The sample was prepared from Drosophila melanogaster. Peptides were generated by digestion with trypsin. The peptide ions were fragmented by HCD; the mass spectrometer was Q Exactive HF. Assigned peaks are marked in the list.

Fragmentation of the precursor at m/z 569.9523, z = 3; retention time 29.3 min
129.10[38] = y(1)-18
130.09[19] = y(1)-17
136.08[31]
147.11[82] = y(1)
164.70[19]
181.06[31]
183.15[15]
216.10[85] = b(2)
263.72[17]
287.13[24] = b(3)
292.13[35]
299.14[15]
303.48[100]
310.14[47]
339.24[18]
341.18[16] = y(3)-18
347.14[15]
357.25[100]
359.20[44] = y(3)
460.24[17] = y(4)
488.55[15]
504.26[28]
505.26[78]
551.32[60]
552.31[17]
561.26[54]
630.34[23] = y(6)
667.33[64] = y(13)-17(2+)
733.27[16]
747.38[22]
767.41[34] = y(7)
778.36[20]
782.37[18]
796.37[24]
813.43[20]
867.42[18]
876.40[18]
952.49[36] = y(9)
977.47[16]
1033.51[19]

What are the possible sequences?
SQAAGNNLNAHGITPDK (99%)

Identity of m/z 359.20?
It is y(3) at m/z 359.20: the last 3 residues (PDK), charge 1+.

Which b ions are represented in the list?
b2 and b3.

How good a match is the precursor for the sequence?
The calculated m/z comes out at 569.9518, for an error of +0.9 ppm.